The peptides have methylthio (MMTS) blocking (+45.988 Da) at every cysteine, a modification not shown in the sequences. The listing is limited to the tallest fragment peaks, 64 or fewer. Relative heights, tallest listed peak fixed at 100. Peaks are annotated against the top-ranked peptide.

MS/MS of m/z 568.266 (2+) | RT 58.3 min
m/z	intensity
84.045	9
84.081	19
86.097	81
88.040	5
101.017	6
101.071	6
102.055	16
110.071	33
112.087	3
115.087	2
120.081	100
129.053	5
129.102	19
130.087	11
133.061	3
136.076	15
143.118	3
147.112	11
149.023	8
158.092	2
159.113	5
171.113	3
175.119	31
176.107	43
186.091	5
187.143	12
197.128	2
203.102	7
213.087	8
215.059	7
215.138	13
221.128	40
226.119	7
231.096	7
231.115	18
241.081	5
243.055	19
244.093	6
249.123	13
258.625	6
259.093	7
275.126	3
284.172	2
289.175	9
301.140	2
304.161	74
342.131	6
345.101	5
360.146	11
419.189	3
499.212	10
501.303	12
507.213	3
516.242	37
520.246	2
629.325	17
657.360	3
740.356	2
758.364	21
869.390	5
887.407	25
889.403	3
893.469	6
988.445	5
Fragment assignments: y1+ +R = 175.119, y2+ +E = 304.161, y3+ +D = 419.189, y4+ +P = 516.242, y4++ = 258.625, y5+ +L = 629.325, y6+ +E = 758.364, y7+ +E = 887.407, b2+ +FT = 249.123, b4+ +EE = 507.213, y1-NH3+ = 158.092, y4-NH3+ = 499.212, y6-H2O+ = 740.356, y7-H2O+ = 869.390, b2-H2O+ = 231.115, a2+ = 221.128, int TE-CO = 203.102, int PD = 213.087, int TE = 231.096, int EE-H2O = 241.081, int EE = 259.093, int PDE = 342.131, immonium E-H2O = 84.045, immonium L/I = 86.097, immonium D = 88.040, immonium E = 102.055, immonium R-NH3 = 112.087, immonium F = 120.081
Possible peptides:
1) FTEELPDER (prob. 0.99)
PTMs: none | Calculated monoisotopic mass: 1134.5193 Da | Protein's organism: Homo sapiens | Order not fixed by the main ion series: F1-T2

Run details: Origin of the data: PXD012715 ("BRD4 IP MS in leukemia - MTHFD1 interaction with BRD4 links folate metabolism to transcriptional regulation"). In terms of species, the sample is from Homo sapiens. The sample: material: nuclear extract of leukemia cells; extract: BRD4 immunopurification, on-bead digest. Proteins were cut into peptides with trypsin. Instrument = Q Exactive; fragmentation = HCD.